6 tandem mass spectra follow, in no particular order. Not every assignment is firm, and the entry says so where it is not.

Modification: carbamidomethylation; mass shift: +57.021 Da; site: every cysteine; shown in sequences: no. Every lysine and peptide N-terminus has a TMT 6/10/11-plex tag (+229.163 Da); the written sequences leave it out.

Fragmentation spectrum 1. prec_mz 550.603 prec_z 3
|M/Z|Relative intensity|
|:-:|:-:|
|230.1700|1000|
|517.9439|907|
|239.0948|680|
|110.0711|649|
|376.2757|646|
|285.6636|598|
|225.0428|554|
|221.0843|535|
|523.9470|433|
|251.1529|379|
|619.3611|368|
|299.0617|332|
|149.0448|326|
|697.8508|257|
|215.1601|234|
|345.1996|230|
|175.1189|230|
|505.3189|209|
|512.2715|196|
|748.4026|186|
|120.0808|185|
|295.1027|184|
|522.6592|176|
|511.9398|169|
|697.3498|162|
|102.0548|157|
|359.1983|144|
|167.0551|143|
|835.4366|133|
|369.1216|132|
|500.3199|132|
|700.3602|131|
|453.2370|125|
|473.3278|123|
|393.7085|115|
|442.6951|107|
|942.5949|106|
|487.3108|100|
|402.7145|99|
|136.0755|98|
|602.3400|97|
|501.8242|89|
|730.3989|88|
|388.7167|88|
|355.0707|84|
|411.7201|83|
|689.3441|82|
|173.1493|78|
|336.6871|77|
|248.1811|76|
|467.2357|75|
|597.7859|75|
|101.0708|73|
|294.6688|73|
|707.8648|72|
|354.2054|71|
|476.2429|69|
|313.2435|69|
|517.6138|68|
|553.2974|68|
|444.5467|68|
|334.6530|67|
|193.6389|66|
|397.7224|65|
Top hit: RDS(ph)FSENEK
Probability: 99%
Modified residues: phosphorylation on S3; Observed mass: 1648.787 Da
Peak annotations:
102.0548: Imm-E
120.0808: Imm-F
193.6389: b1^2
230.1700: tag ion
251.1529: b2^2
285.6636: b3-H3PO4^2
334.6530: b3^2
359.1983: b4-H3PO4^2
376.2757: y1
402.7145: b5-H3PO4^2
442.6951: b5-H2O^2
467.2357: b6-H3PO4^2
487.3108: y2-H2O
505.3189: y2
517.9439: prec-H3PO4^3
602.3400: y3-NH3
619.3611: y3
730.3989: y4-H2O
748.4026: y4
835.4366: y5

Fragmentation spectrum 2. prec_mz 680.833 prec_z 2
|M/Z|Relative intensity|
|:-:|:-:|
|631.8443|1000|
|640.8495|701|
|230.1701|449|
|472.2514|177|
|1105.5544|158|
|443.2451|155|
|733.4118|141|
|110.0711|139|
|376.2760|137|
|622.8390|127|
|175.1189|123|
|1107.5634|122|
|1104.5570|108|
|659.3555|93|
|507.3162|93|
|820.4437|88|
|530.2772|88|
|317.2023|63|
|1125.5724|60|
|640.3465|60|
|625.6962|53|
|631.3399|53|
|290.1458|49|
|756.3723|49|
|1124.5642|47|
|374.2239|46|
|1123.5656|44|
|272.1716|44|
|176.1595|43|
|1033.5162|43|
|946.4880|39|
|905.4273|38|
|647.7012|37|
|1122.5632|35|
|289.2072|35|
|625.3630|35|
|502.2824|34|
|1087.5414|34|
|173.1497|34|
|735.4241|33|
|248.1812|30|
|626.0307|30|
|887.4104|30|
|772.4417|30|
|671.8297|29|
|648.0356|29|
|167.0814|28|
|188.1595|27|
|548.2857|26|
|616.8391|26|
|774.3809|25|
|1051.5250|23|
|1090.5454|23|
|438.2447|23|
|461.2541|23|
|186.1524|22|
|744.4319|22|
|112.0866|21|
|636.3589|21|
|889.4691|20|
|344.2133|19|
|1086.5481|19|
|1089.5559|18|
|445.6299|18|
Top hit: SGS(ph)SPEMK
Probability: 70%
Also possible: SGSS(ph)PEMK 30%
The doubt is over which residue is modified.
Protein: Serine/arginine repetitive matrix 2 (Srrm2, A0A8I6A2Y2); Residues: 1557-1564; Observed mass: 1359.651 Da
Peak annotations (best match):
230.1701: tag ion
289.2072: a1
317.2023: b1
374.2239: b2
376.2760: y1
443.2451: b3-H3PO4
507.3162: y2
530.2772: b4-H3PO4
631.8443: prec-H3PO4^2
636.3589: y3
671.8297: prec-H2O^2
733.4118: y4
756.3723: b6-H3PO4
820.4437: y5
887.4104: b7-H3PO4
889.4691: y6-H3PO4
946.4880: y7-H3PO4

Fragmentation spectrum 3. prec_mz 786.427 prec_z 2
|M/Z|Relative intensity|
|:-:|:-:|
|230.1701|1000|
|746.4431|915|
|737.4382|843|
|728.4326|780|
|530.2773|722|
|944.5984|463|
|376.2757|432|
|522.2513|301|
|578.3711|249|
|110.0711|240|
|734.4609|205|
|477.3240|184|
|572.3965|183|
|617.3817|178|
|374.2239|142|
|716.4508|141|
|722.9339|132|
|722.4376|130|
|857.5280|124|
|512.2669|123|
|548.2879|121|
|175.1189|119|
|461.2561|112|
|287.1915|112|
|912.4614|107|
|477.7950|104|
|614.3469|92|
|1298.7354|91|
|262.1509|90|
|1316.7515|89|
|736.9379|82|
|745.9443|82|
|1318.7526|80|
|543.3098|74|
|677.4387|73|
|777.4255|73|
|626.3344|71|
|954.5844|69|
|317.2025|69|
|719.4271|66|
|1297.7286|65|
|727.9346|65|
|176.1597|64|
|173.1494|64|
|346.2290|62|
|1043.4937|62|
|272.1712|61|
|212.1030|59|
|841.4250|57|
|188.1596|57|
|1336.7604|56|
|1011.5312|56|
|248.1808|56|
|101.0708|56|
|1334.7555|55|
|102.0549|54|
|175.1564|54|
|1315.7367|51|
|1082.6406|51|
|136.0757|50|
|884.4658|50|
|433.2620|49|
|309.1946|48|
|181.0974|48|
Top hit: GSSS(ph)PLGVTTK
Probability: 98%
Modified residues: phosphorylation on S4; Protein: Zinc finger protein 516 (Zfp516, A0ABK0LHI7); Residues: 841-851; Observed mass: 1570.839 Da
Peak annotations:
230.1701: tag ion
287.1915: b1
346.2290: a2
374.2239: b2
376.2757: y1
433.2620: a3
461.2561: b3
477.3240: y2
530.2773: b4-H3PO4
578.3711: y3
677.4387: y4
716.4508: y5-H2O
734.4609: y5
737.4382: prec-H3PO4^2
777.4255: prec-H2O^2
944.5984: y7

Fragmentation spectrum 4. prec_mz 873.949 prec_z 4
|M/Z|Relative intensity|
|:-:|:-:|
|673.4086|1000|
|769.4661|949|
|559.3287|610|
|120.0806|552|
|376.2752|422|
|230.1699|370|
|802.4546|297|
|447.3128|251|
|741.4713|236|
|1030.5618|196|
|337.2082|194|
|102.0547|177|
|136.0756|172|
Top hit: SLEPLPSSGTDFGALGEEAEFVEVEPEAK
Probability: 90%
Modified residues: only the fixed ones; Protein: Sorting and assembly machinery component 50 homolog (Samm50, Q6AXV4); Residues: 8-36; Observed mass: 3491.767 Da
Peak annotations:
102.0547: Imm-E
120.0806: Imm-F
230.1699: tag ion
337.2082: y4^2
376.2752: y1
447.3128: y2
559.3287: b3
673.4086: y4
741.4713: a5
769.4661: b5
802.4546: y5
1030.5618: y7

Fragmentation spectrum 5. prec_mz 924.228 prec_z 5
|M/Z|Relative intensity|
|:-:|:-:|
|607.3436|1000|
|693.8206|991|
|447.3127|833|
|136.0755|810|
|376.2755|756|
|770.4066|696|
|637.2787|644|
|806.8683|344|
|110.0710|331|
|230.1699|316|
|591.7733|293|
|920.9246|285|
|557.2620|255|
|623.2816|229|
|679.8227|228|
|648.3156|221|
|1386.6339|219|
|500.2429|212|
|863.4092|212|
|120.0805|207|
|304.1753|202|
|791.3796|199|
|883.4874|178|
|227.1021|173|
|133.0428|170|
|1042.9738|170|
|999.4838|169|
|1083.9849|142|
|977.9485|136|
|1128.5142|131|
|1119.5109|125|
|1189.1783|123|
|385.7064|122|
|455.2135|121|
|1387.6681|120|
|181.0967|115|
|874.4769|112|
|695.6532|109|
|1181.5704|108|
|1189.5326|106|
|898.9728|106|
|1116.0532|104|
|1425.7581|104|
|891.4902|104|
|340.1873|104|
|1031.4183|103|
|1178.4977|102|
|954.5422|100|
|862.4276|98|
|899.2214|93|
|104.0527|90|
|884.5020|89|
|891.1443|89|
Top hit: VSMEDAHNCIPELDNETAMFSVYDGHGGEEVALYCAK
Probability: 99%
Modified residues: only the fixed ones; Protein: Protein phosphatase 1G (Ppm1g, F1LNI5); Residues: 37-73; Observed mass: 4616.104 Da
Peak annotations:
104.0527: Imm-M
110.0710: Imm-H
120.0805: Imm-F
133.0428: Imm-C(cam)
136.0755: Imm-Y
227.1021: internal PE
230.1699: tag ion
304.1753: y3^2
340.1873: internal IPE
376.2755: y1
385.7064: y4^2
447.3127: y2
455.2135: internal PELD
500.2429: b7^2
557.2620: b8^2
607.3436: y3
637.2787: b9^2
693.8206: b10^2
770.4066: y4
791.3796: b5
806.8683: b12^2
863.4092: b13^2
883.4874: y5
920.9246: b14^2
977.9485: b15^2
999.4838: b7
1083.9849: b17-H2O^2
1119.5109: b18-H2O^2
1128.5142: b18^2
1386.6339: b10

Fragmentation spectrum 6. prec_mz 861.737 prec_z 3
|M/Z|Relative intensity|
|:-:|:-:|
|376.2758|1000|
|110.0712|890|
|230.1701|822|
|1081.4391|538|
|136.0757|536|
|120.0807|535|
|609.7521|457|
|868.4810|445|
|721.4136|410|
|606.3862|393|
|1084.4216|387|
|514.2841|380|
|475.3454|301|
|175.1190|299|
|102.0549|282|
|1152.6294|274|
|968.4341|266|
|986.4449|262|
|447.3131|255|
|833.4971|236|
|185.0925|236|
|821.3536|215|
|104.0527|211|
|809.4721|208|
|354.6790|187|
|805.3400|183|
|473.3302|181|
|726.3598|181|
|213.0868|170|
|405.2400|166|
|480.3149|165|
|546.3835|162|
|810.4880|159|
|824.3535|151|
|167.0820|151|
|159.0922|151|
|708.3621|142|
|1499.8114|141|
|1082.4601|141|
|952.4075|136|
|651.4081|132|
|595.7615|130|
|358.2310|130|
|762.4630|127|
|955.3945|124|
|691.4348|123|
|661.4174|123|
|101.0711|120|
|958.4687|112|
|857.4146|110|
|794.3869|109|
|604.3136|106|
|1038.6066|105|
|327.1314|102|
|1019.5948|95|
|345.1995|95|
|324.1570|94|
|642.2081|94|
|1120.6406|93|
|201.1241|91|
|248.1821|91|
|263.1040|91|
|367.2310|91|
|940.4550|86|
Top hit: GASS(ph)PDMEPSYGGGLFDMVK
Probability: 85%
Also possible: GAS(ph)SPDMEPSYGGGLFDMVK 15%
The doubt is over which residue is modified.
Modified residues: phosphorylation on S4; Protein: Auxilin (Dnajc6, A0A8I6AMT9); Residues: 63-82; Observed mass: 2582.189 Da
Peak annotations (best match):
102.0549: Imm-E
104.0527: Imm-M
120.0807: Imm-F
136.0757: Imm-Y
230.1701: tag ion
358.2310: b2
376.2758: y1
475.3454: y2
514.2841: b4-H3PO4
606.3862: y3
721.4136: y4
726.3598: b6-H3PO4
857.4146: b7-H3PO4
868.4810: y5
955.3945: b7
986.4449: b8-H3PO4
1084.4216: b8
1152.6294: y9

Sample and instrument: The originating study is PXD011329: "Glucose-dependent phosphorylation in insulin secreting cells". The sample is from Rattus norvegicus. RIPA lysis, TCEP reduction, iodoacetamide alkylation, methanol/chloroform precipitation, trypsin/LysC digestion, TMT10plex labelling and pooling, TiO2 phosphopeptide enrichment; nano RP-LC MS/MS on an LTQ Orbitrap Elite with C18 PepMap columns. Protease for the digest: trypsin. Which instrument? LTQ Orbitrap Elite.